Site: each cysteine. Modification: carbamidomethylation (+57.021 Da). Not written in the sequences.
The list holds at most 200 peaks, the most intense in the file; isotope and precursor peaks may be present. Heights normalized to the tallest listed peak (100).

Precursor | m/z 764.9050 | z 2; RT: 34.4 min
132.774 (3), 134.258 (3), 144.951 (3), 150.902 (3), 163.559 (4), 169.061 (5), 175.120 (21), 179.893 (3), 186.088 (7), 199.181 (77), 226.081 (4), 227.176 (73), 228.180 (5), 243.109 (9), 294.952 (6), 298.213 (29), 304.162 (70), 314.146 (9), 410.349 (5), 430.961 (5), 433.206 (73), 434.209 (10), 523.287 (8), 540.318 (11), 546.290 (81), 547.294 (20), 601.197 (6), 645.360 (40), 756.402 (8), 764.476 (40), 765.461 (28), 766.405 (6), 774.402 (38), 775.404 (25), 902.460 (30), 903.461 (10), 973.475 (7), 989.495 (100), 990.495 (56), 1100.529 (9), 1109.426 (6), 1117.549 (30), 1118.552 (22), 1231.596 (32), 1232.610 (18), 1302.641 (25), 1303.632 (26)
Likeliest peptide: LLANQSQEVLEER 99%
Calculated monoisotopic mass: 1527.7893 Da
Precursor error: +4.0 ppm
Explained intensity: 85%
Protein: Spermatogenesis-associated protein 19, mitochondrial (SPATA19, Q7Z5L4)
Organism: Homo sapiens
Neutral mass: 1527.795 Da
Order not fixed by the main ion series: none
Interpreted peaks: 175.120: y_1+ | 186.088: AN internal | 199.181: a_2+ | 227.176: b_2+ | 228.180: b_2+ M+1 | 243.109: NQ internal | 298.213: b_3+ | 304.162: y_2+ | 314.146: ANQ internal | 433.206: y_3+ | 434.209: y_3+ M+1 | 523.287: b_5-NH3+ | 540.318: b_5+ | 546.290: y_4+ | 547.294: y_4+ M+1 | 645.360: y_5+ | 774.402: y_6+ | 775.404: y_6+ M+1 | 902.460: y_7+ | 903.461: y_7+ M+1 | 989.495: y_8+ | 990.495: y_8+ M+1 | 1100.529: y_9-NH3+ | 1117.549: y_9+ | 1118.552: y_9+ M+1 | 1231.596: y_10+ | 1232.610: y_10+ M+1 | 1302.641: y_11+

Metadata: The biological material was derived from Homo sapiens. The fragmentation method was HCD.